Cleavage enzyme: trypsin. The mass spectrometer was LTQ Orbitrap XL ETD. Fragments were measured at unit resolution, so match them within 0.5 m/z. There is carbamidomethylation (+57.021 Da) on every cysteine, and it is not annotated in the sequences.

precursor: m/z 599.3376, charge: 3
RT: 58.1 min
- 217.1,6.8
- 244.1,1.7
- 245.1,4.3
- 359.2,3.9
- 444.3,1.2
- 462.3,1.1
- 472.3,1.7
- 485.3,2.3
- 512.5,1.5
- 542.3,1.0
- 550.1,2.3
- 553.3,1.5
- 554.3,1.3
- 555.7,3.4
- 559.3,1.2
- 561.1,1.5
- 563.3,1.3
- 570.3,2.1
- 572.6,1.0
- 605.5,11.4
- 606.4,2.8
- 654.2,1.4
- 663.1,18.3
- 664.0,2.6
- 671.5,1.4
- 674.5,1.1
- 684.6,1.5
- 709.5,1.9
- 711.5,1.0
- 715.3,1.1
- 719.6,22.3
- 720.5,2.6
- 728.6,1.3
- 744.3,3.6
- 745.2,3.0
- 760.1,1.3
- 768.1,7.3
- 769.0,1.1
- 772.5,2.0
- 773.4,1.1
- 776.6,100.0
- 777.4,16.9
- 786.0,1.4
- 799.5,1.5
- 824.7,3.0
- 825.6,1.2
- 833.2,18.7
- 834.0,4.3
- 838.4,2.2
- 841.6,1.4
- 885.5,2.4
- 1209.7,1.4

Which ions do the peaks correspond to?
a2 (217.1), b2 (245.1), b3 (359.2), y4 (485.3), y15³⁺ (555.7), b5-NH3 (570.3), y11²⁺ (605.5), y12²⁺ (663.1), y13²⁺ (719.6), y14²⁺ (776.6), y15²⁺ (833.2), y8 (885.5)

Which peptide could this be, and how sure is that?
MLNLDPNILTADKLPK
Match probability: 0.99

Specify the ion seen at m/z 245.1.
The ion b2 accounts for m/z 245.1: the first 2 residues (ML), charge 1+.

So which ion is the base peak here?
The ion y14²⁺ accounts for m/z 776.6: the last 14 residues (NLDPNILTADKLPK), charge 2+.

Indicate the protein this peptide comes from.
Plasma membrane ATPase (ECC02_007576, A0A7J6XYM2), residues 534 to 549; it is shared, with other genes numbering 23.